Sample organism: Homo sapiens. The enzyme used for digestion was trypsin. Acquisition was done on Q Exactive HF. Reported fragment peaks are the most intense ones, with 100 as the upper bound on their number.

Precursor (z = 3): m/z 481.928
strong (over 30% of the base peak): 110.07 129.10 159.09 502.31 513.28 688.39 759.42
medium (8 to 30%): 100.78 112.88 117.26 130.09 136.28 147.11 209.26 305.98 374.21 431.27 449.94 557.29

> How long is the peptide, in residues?
Residue count: 12.

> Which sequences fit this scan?
KAEEVQAWAQRK
How sure: 99%

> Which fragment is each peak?
129.10 -> y1-H2O, 130.09 -> y1-NH3, 147.11 -> y1, 159.09 -> imm(W), 431.27 -> y3, 502.31 -> y4, 557.29 -> b5, 688.39 -> y5, 759.42 -> y6

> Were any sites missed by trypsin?
Cleavage did not occur after K1 and R11; the total is 2.

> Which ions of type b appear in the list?
b5.

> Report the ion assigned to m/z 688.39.
The annotation at m/z 688.39 is y5, which stands for the last 5 residues (WAQRK), charge 1+.

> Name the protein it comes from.
Small ribosomal subunit protein mS26 (MRPS26, Q9BYN8), residues 142 to 153.